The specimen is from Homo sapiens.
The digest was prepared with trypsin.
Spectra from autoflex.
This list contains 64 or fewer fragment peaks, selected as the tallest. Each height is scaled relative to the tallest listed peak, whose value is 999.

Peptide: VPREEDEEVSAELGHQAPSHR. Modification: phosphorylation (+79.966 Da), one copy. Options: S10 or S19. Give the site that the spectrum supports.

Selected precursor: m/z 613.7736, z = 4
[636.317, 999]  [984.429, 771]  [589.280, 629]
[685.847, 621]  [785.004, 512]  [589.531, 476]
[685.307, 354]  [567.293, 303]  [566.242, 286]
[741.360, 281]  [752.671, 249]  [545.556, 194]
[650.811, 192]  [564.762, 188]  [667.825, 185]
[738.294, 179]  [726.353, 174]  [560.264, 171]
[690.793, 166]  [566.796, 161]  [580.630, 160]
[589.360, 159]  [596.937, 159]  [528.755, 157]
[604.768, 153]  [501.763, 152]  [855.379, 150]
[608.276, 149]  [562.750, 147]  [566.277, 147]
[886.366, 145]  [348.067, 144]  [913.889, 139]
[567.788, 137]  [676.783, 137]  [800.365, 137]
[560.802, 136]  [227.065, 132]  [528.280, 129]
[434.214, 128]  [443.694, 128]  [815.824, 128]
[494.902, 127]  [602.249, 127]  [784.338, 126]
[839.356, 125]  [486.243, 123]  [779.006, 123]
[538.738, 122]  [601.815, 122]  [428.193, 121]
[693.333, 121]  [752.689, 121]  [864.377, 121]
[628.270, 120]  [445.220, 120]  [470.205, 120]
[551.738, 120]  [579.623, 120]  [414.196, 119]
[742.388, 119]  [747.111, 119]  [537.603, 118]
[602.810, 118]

Result: site S10, VPREEDEEVS[Phospho]AELGHQAPSHR. For y9^2+ at 501.763, y10^2+ at 566.277 and y5 at 567.293, S10 gives a match and placement on S19 gives none.

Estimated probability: 0.99
Labelled peaks: 428.193 [b7^2+], 434.214 [int. HQAP], 445.220 [y8^2+], 501.763 [y9^2+], 566.277 [y10^2+], 567.293 [y5], 589.280 [precursor-98^4+], 589.531 [precursor-98^4+ M+1], 601.815 [y11^2+], 636.317 [y12-98^2+], 676.783 [y12-17^2+], 685.307 [y12^2+], 685.847 [y13-98^2+], 726.353 [b6], 752.671 [y19^3+], 785.004 [y20^3+], 855.379 [b7], 984.429 [b8]